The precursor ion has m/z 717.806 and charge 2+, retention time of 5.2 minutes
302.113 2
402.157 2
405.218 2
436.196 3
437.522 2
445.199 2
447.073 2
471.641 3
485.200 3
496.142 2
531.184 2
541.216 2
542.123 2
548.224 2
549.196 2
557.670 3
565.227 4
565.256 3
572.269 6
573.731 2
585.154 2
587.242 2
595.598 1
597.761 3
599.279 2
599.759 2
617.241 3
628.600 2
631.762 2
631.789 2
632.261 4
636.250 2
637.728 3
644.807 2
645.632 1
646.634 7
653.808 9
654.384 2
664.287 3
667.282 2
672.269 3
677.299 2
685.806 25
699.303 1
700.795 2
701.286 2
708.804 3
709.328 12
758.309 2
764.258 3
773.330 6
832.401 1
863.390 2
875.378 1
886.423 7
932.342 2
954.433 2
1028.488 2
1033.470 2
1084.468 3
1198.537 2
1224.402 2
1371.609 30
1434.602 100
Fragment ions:
y3 +NM(ox)R	436.20
y6 +HAE	773.33
y7 +I	886.42
y8 +M(ox)	1033.47
y10²⁺ +ND	631.76
y11²⁺ +A	667.28
b4	402.16
b5 +M(ox)	549.20
y4-NH3	548.22
b5-CH4SO	485.20
b5-H2O	531.18
prec-CH4SO²⁺	685.81
prec-H2O²⁺	708.80
prec	1434.60
Sequence: TANDM(ox)IHAENM(ox)R
Estimated probability: 90%
Molecular formula: C55H91N19O22S2
Calculated mass: 1433.6027 Da
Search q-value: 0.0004
Protein: Moesin (MSN, Q2HJ49)
Residues whose order the peaks leave open: N3-D4, H7-E9, N10-R12

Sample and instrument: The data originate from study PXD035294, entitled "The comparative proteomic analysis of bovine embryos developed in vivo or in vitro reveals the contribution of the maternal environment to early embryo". This one is from Bos taurus. Recorded for this sample: material: pool of 4 embryos; time: 4-6 cell stage. For digestion, trypsin was used. The peptides were measured on timsTOF.